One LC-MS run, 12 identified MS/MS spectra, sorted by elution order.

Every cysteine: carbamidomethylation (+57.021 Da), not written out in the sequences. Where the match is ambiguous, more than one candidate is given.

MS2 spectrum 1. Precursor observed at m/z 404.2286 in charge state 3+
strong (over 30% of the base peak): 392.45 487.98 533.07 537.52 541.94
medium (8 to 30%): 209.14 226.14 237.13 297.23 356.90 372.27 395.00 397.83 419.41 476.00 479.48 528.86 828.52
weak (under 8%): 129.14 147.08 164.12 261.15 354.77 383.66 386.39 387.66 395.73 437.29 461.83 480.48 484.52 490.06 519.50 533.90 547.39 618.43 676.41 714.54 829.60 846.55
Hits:
#1 HVAERPFLNK - near certain
Elemental formula: C55H87N17O14; Precursor mass error: +1.8 ppm; Precursor neutral mass: 1209.664 Da; Order not shown by the fragments: A3-E4, P6-F7
Interpreted peaks: 147.08 (y1) | 261.15 (y2) | 618.43 (y5) | 387.66 (y6(2+)) | 487.98 (y8(2+)) | 537.52 (y9(2+)) | 237.13 (b2) | 437.29 (b4) | 297.23 (b5(2+)) | 419.41 (b7(2+)) | 476.00 (b8(2+)) | 533.07 (b9(2+)) | 129.14 (y1-18) | 209.14 (a2)

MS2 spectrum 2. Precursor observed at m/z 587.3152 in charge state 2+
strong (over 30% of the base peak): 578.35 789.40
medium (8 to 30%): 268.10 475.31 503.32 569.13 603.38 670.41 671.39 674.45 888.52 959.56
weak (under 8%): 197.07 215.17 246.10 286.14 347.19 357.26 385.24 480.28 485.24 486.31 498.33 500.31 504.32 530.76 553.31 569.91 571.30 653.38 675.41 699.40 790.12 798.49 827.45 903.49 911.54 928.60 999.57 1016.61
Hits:
#1 ITAVDAQQTAR - near certain
Elemental formula: C48H84N16O18; Precursor mass error: +0.8 ppm; Precursor neutral mass: 1172.616 Da; Order not shown by the fragments: none
Interpreted peaks: 246.10 (y2) | 347.19 (y3) | 475.31 (y4) | 603.38 (y5) | 674.45 (y6) | 789.40 (y7) | 888.52 (y8) | 959.56 (y9) | 480.28 (y9(2+)) | 530.76 (y10(2+)) | 215.17 (b2) | 286.14 (b3) | 385.24 (b4) | 500.31 (b5) | 571.30 (b6) | 699.40 (b7) | 827.45 (b8) | 928.60 (b9) | 999.57 (b10) | 197.07 (b2-18) | 268.10 (b3-18) | 553.31 (b6-18) | 911.54 (b9-17) | 357.26 (a4) | 578.35 (p-18(2+)) | 675.41 (y6+i)

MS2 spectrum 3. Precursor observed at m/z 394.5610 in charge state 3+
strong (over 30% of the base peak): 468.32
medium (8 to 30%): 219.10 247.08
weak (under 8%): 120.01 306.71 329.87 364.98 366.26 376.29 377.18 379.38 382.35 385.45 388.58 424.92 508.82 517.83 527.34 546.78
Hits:
#1 FVSGLEFVKR - very likely
Elemental formula: C56H88N14O14; Precursor mass error: +0.6 ppm; Precursor neutral mass: 1180.661 Da; Order not shown by the fragments: G4-R10
Interpreted peaks: 424.92 (y7(2+)) | 468.32 (y8(2+)) | 517.83 (y9(2+)) | 247.08 (b2) | 508.82 (y9-18(2+)) | 219.10 (a2)

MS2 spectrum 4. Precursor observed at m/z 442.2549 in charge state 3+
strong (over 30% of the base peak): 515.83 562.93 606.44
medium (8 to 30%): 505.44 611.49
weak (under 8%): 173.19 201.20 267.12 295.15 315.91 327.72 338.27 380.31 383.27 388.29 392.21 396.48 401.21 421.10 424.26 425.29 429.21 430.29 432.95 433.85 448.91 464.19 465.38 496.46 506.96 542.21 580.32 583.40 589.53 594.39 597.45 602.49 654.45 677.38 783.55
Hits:
#1 LSDLIEASHIVK - near certain
Elemental formula: C59H101N15O19; Precursor mass error: +2.3 ppm; Precursor neutral mass: 1323.743 Da; Order not shown by the fragments: H9-K12
Interpreted peaks: 496.46 (y4) | 583.40 (y5) | 654.45 (y6) | 783.55 (y7) | 392.21 (y7(2+)) | 448.91 (y8(2+)) | 505.44 (y9(2+)) | 562.93 (y10(2+)) | 606.44 (y11(2+)) | 201.20 (b2) | 429.21 (b4) | 173.19 (a2)

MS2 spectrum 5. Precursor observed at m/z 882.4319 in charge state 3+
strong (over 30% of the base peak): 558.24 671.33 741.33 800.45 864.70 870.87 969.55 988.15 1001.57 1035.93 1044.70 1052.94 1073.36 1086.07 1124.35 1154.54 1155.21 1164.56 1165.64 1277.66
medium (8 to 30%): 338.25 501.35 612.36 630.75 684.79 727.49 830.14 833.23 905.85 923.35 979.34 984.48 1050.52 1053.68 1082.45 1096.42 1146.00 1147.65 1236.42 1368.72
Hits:
#1 AAEKPGSEIQDEILYNSEIGYYR - very likely
Elemental formula: C117H177N29O41; Precursor mass error: +3.1 ppm; Precursor neutral mass: 2644.274 Da; Order not shown by the fragments: A1-I13, N16-S17
Interpreted peaks: 338.25 (y2) | 501.35 (y3) | 558.24 (y4) | 671.33 (y5) | 800.45 (y6) | 1001.57 (y8) | 1164.56 (y9) | 1277.66 (y10) | 1368.72 (b13) | 684.79 (b13(2+)) | 741.33 (b14(2+)) | 923.35 (b17(2+)) | 988.15 (b18(2+)) | 1044.70 (b19(2+)) | 1073.36 (b20(2+)) | 1154.54 (b21(2+)) | 1236.42 (b22(2+)) | 984.48 (y8-17) | 979.34 (b18-18(2+) or b18-17(2+)) | 1146.00 (b21-18(2+) or b21-17(2+)) | 1165.64 (y9+i)

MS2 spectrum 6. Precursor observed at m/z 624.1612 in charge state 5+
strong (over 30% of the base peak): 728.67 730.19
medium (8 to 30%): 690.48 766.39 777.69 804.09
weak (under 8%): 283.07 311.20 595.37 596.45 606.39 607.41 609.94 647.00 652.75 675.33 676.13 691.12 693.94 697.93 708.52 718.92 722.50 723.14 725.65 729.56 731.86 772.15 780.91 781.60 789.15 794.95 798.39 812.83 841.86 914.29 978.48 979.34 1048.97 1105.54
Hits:
#1 TVEVLKQDQNKPLPVEHQVLIIYALTK - very likely
Elemental formula: C143H238N36O41; Precursor mass error: +1.6 ppm; Precursor neutral mass: 3115.770 Da; Order not shown by the fragments: T1-Q7, D8-H17, Q18-V19, Y23-K27
Interpreted peaks: 595.37 (y5) | 708.52 (y6) | 798.39 (b7) | 978.48 (b17(2+)) | 728.67 (b19(3+)) | 766.39 (b20(3+)) | 690.48 (y6-18) | 804.09 (b21(3+) or y14-17(2+))

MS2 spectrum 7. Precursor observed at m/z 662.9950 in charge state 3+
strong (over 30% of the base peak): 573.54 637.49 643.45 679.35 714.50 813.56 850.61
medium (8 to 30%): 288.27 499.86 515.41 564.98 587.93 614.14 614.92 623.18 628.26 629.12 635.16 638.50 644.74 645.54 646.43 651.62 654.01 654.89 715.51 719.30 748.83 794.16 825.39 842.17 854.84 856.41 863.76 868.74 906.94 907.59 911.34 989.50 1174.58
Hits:
#1 YSDNAQYFGQVAQNLIR - near certain
Elemental formula: C88H131N25O28; Precursor mass error: +1.8 ppm; Precursor neutral mass: 1985.963 Da; Order not shown by the fragments: Y1-A5, G9-Q10
Interpreted peaks: 288.27 (y2) | 515.41 (y4) | 643.45 (y5) | 714.50 (y6) | 813.56 (y7) | 499.86 (y9(2+)) | 573.54 (y10(2+)) | 719.30 (y12(2+)) | 679.35 (b6) | 989.50 (b8) | 1174.58 (b10) | 587.93 (b10(2+)) | 637.49 (b11(2+)) | 794.16 (b14(2+)) | 850.61 (b15(2+)) | 906.94 (b16(2+)) | 825.39 (b7-17) | 715.51 (y6+i)

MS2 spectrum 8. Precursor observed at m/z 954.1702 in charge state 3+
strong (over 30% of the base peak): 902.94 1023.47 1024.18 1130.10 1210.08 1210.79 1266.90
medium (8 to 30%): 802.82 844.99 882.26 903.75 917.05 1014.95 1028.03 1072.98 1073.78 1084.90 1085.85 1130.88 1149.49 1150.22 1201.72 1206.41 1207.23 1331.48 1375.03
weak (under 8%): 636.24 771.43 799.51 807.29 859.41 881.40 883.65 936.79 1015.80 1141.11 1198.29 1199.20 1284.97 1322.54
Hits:
#1 ISELCNVQISIFSVGPDREQTNLLK - very likely
Elemental formula: C124H206N34O41S; Precursor mass error: +3.0 ppm; Precursor neutral mass: 2859.489 Da; Order not shown by the fragments: I1-L4, N6-V7, Q8-I9, F12-K25
Interpreted peaks: 802.82 (y14(2+)) | 859.41 (y15(2+)) | 902.94 (y16(2+)) | 1023.47 (y18(2+)) | 1130.10 (y20(2+)) | 1210.08 (y21(2+)) | 799.51 (b7-17) | 1072.98 (b19(2+) or y19(2+))

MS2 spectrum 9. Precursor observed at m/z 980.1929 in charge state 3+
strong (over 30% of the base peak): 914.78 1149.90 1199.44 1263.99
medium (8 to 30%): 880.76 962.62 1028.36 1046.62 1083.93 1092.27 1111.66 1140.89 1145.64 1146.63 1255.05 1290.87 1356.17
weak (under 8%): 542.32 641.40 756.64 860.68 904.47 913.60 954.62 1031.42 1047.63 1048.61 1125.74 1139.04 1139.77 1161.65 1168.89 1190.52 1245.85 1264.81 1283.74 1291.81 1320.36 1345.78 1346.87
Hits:
#1 DIALEVDQNIPAADLLSTIHAHGGNILK - very likely
Elemental formula: C129H212N36O42; Precursor mass error: +0.3 ppm; Precursor neutral mass: 2937.557 Da; Order not shown by the fragments: D1-I2, D7-Q8, N9-I10, P11-N25, I26-K28
Interpreted peaks: 914.78 (y18(2+)) | 1028.36 (y20(2+)) | 1149.90 (y22(2+)) | 1199.44 (y23(2+)) | 1263.99 (y24(2+)) | 1320.36 (y25(2+)) | 1356.17 (y26(2+)) | 542.32 (b5) | 641.40 (b6) | 1111.66 (b10) | 1283.74 (b25(2+)) | 1140.89 (y22-18(2+)) | 880.76 (y25(3+) or b17-18(2+)) | 1092.27 (y21(2+) or b21-18(2+)) | 1255.05 (y24-18(2+) or y24-17(2+))

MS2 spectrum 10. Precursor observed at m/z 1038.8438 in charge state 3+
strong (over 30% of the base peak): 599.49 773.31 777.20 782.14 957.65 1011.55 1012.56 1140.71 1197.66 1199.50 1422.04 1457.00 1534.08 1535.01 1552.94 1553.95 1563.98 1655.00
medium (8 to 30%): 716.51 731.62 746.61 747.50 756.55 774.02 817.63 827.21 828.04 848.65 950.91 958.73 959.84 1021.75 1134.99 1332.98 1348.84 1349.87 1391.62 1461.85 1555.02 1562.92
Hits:
#1 RSENGVISNPFFLTPEESVYEAEALMGK - very likely
Elemental formula: C138H212N34O46S; Precursor mass error: +2.6 ppm; Precursor neutral mass: 3113.510 Da; Order not shown by the fragments: R1-I7, S8-F12, P15-E17, S18-V19, E21-K28
Interpreted peaks: 848.65 (y8) | 1011.55 (y9) | 1197.66 (y11) | 599.49 (y11(2+)) | 1552.94 (y14) | 777.20 (y14(2+)) | 756.55 (b7) | 1348.84 (b12) | 1461.85 (b13) | 731.62 (b13(2+)) | 1562.92 (b14) | 782.14 (b14(2+)) | 957.65 (y17(2+) or b9)

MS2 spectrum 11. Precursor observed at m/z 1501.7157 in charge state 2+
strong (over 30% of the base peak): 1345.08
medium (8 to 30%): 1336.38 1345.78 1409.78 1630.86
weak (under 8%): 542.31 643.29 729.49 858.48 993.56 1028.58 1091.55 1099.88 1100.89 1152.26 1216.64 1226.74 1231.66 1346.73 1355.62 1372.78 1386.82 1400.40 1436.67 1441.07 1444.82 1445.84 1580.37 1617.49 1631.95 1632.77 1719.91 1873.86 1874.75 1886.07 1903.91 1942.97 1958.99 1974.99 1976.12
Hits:
#1 NAEPGVGFNAATNEWVNMLEEGIVDPTK - very likely
Elemental formula: C131H200N34O45S; Precursor mass error: +1.4 ppm; Precursor neutral mass: 3001.417 Da; Order not shown by the fragments: N1-E3, P4-A11, N13-E14, M18-E21, G22-K28
Interpreted peaks: 729.49 (y7) | 1231.66 (y11) | 1345.78 (y12) | 1444.82 (y13) | 1630.86 (y14) | 1873.86 (y16) | 1974.99 (y17) | 1345.08 (y25(2+)) | 1028.58 (b11) | 1372.78 (b14) | 542.31 (y5-17) | 1355.62 (b14-17) | 1346.73 (y12+i) | 1445.84 (y13+i) | 1631.95 (y14+i)

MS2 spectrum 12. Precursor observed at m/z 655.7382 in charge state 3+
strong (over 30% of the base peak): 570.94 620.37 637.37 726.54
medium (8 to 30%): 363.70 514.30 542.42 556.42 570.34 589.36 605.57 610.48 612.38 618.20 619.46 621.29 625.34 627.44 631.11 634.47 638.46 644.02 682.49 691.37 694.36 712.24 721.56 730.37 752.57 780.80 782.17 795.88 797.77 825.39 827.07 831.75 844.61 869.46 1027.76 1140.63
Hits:
#1 FMINVLPIVLVPLIVER - very likely
Elemental formula: C95H161N21O21S; Precursor mass error: +1.6 ppm; Precursor neutral mass: 1964.193 Da; Order not shown by the fragments: F1-V5, L6-V9, P12-I14, E16-R17
Interpreted peaks: 726.54 (y6) | 825.39 (y7) | 605.57 (b5) | 1027.76 (b9) | 514.30 (b9(2+)) | 1140.63 (b10) | 570.94 (b10(2+)) | 620.37 (b11(2+)) | 782.17 (b14(2+)) | 831.75 (b15(2+))

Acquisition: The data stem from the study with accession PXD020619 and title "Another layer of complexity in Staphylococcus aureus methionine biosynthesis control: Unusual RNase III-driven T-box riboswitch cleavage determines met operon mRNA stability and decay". Origin (species): Staphylococcus aureus subsp. aureus str. Newman. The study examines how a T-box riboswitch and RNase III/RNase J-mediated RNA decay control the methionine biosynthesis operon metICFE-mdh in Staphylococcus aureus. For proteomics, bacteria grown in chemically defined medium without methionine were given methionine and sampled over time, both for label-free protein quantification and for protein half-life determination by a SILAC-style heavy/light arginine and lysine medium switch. Digestion was done with trypsin. How were the ions fragmented? By CID. Fragment m/z values are accurate only to about 0.5.